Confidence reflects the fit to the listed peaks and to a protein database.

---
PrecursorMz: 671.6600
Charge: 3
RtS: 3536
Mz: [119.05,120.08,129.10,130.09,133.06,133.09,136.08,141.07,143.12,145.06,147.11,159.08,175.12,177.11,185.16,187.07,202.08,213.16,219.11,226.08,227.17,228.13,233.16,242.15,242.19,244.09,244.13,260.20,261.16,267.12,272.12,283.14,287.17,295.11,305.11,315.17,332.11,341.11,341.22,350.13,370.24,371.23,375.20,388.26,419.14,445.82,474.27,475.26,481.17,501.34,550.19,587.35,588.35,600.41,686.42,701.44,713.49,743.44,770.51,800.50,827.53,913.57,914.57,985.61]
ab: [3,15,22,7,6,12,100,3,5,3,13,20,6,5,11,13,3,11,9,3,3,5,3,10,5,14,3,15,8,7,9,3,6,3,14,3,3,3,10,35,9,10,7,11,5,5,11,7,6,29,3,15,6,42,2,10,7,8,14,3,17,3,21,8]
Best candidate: DAYMSSEDQASGGIVLQLK via the M+1 peak
Match probability: 0.90
Not ruled out: none in contention
Chemical formula: C85H138N22O32S
Protein: Complement C1q and tumor necrosis factor-related protein 9A (C1QTNF9, P0C862)
Measured neutral mass: 2011.958 Da (M+1 peak)
Residues whose order the peaks leave open: D1-A2, S5-Q9
Fragment annotation: 147.11 -> y1; 260.20 -> y2; 388.26 -> y3; 501.34 -> y4; 600.41 -> y5; 713.49 -> y6; 770.51 -> y7; 827.53 -> y8; 914.57 -> y9; 985.61 -> y10; 187.07 -> b2; 350.13 -> b3; 481.17 -> b4; 129.10 -> y1-H2O; 130.09 -> y1-NH3; 242.19 -> y2-H2O; 370.24 -> y3-H2O; 371.23 -> y3-NH3; 159.08 -> a2; 145.06 -> SG internal; 185.16 -> IV-CO internal; 202.08 -> SGG internal; 213.16 -> IV internal; 228.13 -> GGI internal; 242.15 -> LQ internal; 244.09 -> DQ internal; 267.12 -> YM-CO internal; 295.11 -> YM internal; 315.17 -> SGGI internal; 332.11 -> SED internal; 341.22 -> VLQ internal; 419.14 -> SSED internal; 136.08 -> immonium Y

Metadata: The sample was taken from Homo sapiens. Protease used: trypsin. Spectra were acquired by HCD fragmentation.